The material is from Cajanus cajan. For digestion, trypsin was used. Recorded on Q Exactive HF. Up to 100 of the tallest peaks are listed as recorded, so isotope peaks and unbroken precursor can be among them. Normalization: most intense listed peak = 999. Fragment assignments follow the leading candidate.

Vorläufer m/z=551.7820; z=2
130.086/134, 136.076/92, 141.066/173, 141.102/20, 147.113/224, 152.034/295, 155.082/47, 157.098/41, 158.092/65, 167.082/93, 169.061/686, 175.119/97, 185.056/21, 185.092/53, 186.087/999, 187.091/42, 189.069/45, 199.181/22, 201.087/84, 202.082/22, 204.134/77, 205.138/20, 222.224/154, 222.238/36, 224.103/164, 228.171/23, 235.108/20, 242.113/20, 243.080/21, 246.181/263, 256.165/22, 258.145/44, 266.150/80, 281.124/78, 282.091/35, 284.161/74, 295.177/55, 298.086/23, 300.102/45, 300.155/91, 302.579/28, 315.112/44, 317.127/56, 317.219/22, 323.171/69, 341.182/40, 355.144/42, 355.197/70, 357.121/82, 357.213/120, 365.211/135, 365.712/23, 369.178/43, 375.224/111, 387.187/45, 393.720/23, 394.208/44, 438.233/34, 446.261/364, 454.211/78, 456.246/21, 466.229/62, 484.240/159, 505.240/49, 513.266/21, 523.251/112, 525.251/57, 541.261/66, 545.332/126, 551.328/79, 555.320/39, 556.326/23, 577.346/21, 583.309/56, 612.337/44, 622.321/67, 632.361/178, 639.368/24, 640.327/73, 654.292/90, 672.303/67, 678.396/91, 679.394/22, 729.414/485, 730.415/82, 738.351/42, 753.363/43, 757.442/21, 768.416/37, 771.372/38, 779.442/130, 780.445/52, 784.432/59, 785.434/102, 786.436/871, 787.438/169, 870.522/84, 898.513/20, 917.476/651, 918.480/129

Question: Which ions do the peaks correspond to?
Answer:
* 147.113 = y1
* 246.181 = y2
* 375.224 = y3
* 446.261 = y4
* 545.332 = y5
* 632.361 = y6
* 729.414 = y7
* 365.211 = y7(2+)
* 786.436 = y8
* 393.720 = y8(2+)
* 917.476 = y9
* 186.087 = b2
* 317.127 = b3
* 130.086 = y1-17
* 228.171 = y2-18
* 357.213 = y3-18
* 169.061 = b2-17
* 300.102 = b3-17
* 357.121 = b4-17
* 158.092 = a2
* 155.082 = internal-GP
* 157.098 = internal-PS-28
* 167.082 = internal-PS-18
* 185.092 = internal-PS
* 189.069 = internal-MG
* 201.087 = internal-AE
* 224.103 = internal-GPS-18
* 242.113 = internal-GPS
* 258.145 = internal-SVA
* 266.150 = internal-PSV-18
* 284.161 = internal-PSV
* 300.155 = internal-VAE
* 341.182 = internal-GPSV
* 355.197 = internal-PSVA
* 387.187 = internal-SVAE
* 484.240 = internal-PSVAE
* 583.309 = internal-PSVAEV
* 187.091 = b2 isotope
* 365.712 = y7(2+) isotope
* 730.415 = y7 isotope
* 787.438 = y8 isotope
* 918.480 = y9 isotope

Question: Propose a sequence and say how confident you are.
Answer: GQMGPSVAEVK
Reliability: 0.99